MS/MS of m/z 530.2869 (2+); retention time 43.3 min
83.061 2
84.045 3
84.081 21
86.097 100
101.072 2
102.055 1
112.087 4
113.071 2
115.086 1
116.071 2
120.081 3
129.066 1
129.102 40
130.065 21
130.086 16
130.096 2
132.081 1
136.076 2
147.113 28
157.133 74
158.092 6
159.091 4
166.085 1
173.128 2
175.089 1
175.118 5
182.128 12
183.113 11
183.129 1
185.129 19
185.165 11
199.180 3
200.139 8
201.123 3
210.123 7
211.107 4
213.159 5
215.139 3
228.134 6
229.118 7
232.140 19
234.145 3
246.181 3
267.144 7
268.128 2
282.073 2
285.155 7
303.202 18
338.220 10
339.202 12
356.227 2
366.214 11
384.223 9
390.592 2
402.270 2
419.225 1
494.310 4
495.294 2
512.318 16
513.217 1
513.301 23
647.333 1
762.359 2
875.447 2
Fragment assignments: 147.113 is y1 +K, 234.145 is y2 +S, 419.225 is y4 +NA, 647.333 is y6 +LD, 762.359 is y7 +D, 875.447 is y8 +I, 185.129 is b2 +AI, 129.102 is y1-18, 130.086 is y1-17, 157.133 is a2, 201.123 is ID-28 internal, 229.118 is ID internal, 84.081 is imm K-17, 86.097 is imm L/I
Top hit: AIIDLDNASK
How sure: confident
Modified residues: none
Chemical formula: C45H78N12O17
Mass error: -1.5 ppm
Explained intensity: 52%
Cleavages seen: 6 of 9
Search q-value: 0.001
Protein match: YbbR-like family protein (BG04_2469, A0A0B6AIQ7)
Organism: Priestia megaterium
Observed mass: 1058.559 Da

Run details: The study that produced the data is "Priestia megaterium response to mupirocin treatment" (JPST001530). Source species: Priestia megaterium NBRC 15308 = ATCC 14581. Sample details: strain: NBRC 15308 (ATCC 14581). The proteins had been digested by trypsin. Instrument of acquisition: Q Exactive.